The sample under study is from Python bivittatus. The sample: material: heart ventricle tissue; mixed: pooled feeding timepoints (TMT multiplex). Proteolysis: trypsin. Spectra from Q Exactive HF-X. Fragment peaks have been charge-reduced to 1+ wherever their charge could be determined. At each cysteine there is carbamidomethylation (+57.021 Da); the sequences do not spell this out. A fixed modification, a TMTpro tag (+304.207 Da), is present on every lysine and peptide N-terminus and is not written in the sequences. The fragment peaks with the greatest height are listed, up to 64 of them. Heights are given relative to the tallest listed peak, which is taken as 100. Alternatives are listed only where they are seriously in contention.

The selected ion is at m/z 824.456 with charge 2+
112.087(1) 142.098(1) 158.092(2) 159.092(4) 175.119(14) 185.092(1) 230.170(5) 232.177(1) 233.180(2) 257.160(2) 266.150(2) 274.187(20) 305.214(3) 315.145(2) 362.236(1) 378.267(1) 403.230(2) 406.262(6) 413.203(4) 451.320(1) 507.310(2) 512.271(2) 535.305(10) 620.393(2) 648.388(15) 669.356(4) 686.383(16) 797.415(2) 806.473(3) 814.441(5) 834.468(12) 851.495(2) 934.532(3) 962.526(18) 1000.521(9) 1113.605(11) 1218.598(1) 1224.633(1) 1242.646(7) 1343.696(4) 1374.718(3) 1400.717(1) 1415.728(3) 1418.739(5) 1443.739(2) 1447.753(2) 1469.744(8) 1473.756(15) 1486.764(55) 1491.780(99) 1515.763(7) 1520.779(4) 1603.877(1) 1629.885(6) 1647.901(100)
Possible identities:
1) TELWQPSVEVR [0.99]
Mods: only the fixed ones | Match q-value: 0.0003 | Measured neutral mass: 1646.897 Da | Residues the ladder does not order: P6-V8
Marked peaks:
m/z 112.087: imm R-NH3
m/z 158.092: y1-NH3+
m/z 159.092: imm W
m/z 175.119: y1+
m/z 257.160: y2-NH3+
m/z 274.187: y2+
m/z 305.214: whole tag
m/z 378.267: a1+
m/z 403.230: y3+
m/z 406.262: b1+
m/z 413.203: int PSVE
m/z 507.310: a2+
m/z 512.271: int PSVEV
m/z 535.305: b2+
m/z 620.393: a3+
m/z 648.388: b3+
m/z 669.356: y6-NH3+
m/z 686.383: y6+
m/z 797.415: y7-NH3+
m/z 806.473: a4+
m/z 814.441: y7+
m/z 834.468: b4+
m/z 934.532: a5+
m/z 962.526: b5+
m/z 1000.521: y8+
m/z 1113.605: y9+
m/z 1224.633: y10-H2O+
m/z 1242.646: y10+
m/z 1374.718: b9+
m/z 1647.901: precursor+